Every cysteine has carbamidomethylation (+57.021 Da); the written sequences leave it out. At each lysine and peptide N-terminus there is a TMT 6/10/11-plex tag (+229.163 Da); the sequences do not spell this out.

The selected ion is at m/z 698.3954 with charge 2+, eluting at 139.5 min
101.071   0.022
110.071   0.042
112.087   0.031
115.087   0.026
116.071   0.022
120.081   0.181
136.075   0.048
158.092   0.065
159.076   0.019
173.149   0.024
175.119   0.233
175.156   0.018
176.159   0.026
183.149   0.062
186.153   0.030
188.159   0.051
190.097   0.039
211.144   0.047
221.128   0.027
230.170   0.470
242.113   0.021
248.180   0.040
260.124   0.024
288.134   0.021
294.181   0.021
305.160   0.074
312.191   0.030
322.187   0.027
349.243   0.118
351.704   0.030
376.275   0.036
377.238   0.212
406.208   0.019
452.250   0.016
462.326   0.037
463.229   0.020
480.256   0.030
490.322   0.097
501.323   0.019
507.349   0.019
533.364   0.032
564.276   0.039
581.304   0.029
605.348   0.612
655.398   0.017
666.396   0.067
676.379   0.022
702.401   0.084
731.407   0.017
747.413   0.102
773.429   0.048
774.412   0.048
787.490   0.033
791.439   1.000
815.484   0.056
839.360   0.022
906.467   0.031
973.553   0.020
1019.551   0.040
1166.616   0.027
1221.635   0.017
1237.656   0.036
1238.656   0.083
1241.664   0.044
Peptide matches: {"FLDPITGTFR": "99%"}
Modified residues: only the fixed ones; Monoisotopic mass: 1394.7761 Da; Precursor mass error: +0.1 ppm; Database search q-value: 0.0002; From protein: Ubiquitin carboxyl-terminal hydrolase 8 (Usp8, Q80U87); Protein positions: 620-629; Taxon: Mus musculus; Observed mass: 1394.776 Da; Residues whose order the peaks leave open: none
Fragment annotation:
175.119 → y1
322.187 → y2
480.256 → y4
581.304 → y5
791.439 → y7
906.467 → y8
1019.551 → y9
377.238 → b1
490.322 → b2
605.348 → b3
702.401 → b4
815.484 → b5
973.553 → b7
158.092 → y1-NH3
305.160 → y2-NH3
406.208 → y3-NH3
463.229 → y4-NH3
564.276 → y5-NH3
676.379 → y6-H2O
773.429 → y7-H2O
774.412 → y7-NH3
349.243 → a1
462.326 → a2
787.490 → a5
159.076 → int(TG)
183.149 → int(PI-CO)
211.144 → int(PI)
242.113 → int(TGT-H2O)
260.124 → int(TGT)
294.181 → int(PIT-H2O)
312.191 → int(PIT)
112.087 → imm R-NH3
120.081 → imm F
230.170 → whole tag

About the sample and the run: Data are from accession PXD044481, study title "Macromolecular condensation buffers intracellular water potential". The sample was obtained from Mus musculus. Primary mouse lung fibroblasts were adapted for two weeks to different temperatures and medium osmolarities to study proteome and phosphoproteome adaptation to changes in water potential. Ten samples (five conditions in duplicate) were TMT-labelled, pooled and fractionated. Conditions of this sample: material: primary lung fibroblasts; tmt channels: control, hypoosmotic, hyperosmotic, low temperature, high temperature (duplicates) mixed in one run. Proteolytic enzyme: trypsin. MS2 spectra: HCD, acquired on Q Exactive.